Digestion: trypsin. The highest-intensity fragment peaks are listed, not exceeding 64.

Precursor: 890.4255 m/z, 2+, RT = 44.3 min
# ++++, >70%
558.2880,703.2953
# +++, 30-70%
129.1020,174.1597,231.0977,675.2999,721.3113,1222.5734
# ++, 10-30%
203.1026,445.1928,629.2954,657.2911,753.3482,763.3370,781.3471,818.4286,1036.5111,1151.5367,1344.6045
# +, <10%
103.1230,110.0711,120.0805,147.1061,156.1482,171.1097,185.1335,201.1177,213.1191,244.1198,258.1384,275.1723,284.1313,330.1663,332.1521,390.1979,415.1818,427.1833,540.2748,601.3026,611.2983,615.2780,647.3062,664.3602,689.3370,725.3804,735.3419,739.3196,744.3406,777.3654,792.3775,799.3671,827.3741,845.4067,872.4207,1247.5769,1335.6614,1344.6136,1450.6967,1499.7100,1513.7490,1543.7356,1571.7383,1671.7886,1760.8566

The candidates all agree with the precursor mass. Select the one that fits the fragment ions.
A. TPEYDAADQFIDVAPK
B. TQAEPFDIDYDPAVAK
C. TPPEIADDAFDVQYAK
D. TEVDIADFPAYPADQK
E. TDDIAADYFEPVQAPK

TEVDIADFPAYPADQK, choice D. Looking at matched b and y ions, we get 0 for A, 0 for B, 0 for C, 11 for D and 2 for E.

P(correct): 99%
Peak labels: 275.17 -> y_2 +QK, 390.20 -> y_3 +D, 1036.51 -> y_9, 1151.54 -> y_10 +D, 1335.66 -> y_12 +IA, 1450.70 -> y_13 +D, 231.10 -> b_2 +TE, 330.17 -> b_3 +V, 445.19 -> b_4 +D, 744.34 -> b_7 +IAD, 1222.57 -> b_11, 129.10 -> y_1-H2O, 872.42 -> y_8-NH3, 427.18 -> b_4-H2O, 611.30 -> b_6-H2O, 203.10 -> a_2, 415.18 -> int(DIAD), 615.28 -> int(PAYPAD), 120.08 -> Imm-F